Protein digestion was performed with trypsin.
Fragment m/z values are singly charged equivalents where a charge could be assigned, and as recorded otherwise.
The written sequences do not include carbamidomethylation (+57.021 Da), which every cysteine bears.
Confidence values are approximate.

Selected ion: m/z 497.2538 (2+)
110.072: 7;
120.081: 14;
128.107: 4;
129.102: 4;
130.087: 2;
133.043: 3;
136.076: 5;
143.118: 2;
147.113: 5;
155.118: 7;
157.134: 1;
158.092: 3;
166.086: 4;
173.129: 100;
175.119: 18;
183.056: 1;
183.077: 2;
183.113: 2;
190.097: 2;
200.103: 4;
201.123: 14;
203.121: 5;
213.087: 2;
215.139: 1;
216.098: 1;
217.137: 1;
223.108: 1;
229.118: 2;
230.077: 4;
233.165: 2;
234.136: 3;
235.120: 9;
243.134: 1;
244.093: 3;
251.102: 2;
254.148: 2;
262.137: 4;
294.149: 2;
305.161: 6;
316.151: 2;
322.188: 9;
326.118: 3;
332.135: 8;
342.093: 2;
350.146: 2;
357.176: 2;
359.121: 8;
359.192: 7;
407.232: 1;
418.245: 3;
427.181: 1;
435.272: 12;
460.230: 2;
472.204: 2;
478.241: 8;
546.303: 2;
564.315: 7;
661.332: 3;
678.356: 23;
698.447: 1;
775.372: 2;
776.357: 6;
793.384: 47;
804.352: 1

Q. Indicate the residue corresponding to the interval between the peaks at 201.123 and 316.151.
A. Spacing 115.028 -> aspartate (D), residue mass 115.027.

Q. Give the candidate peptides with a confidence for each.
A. SLDNELFR
ID confidence: 99%
Not ruled out: none

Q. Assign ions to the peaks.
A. a2 (173.129); y6 (793.384); y5 (678.356); y1 (175.119); imm. F (120.081); b2 (201.123); y3 (435.272); y2 (322.188); int. DNE (359.121); y4 (564.315); y6-NH3 (776.357); y2-NH3 (305.161); int. DN (230.077); y1-NH3 (158.092); y5-NH3 (661.332); int. NE (244.093); y3-NH3 (418.245); int. NEL (357.176); int. LDNE (472.204); int. LD (229.118); y4-H2O (546.303); b3 (316.151); y6-H2O (775.372); b2-H2O (183.113); int. EL (243.134); int. NE-CO (216.098); int. EL-CO (215.139)